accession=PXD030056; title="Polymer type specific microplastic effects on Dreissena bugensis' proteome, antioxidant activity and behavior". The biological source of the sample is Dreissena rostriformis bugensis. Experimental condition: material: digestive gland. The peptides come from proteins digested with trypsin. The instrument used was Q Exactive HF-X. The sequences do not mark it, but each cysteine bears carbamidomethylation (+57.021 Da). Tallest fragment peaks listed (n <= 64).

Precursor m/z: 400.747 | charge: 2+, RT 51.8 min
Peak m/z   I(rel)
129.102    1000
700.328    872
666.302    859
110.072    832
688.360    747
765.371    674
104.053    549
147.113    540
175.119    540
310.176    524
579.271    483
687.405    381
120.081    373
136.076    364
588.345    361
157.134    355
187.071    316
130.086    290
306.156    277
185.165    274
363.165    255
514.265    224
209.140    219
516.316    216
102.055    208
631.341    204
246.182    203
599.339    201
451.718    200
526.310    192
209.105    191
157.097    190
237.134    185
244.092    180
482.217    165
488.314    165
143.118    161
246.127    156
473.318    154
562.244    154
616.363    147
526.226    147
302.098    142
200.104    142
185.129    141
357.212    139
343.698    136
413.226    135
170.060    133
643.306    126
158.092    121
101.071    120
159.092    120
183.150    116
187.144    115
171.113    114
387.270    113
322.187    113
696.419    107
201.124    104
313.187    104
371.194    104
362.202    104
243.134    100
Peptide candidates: {"LAQLEVK": 0.75, "IAQILDK": 0.15}
Different peptides fit this precursor.
Peak labels under the best match: 129.102 = y(1)-H2O | 147.113 = y(1) | 687.405 = y(6) | 157.134 = a(2) | 130.086 = y(1)-NH3 | 102.055 = imm. E | 246.182 = y(2) | 599.339 = y(5)-NH3 | 616.363 = y(5) | 185.129 = b(2) | 357.212 = y(3)-H2O | 101.071 = imm. Q | 313.187 = b(3)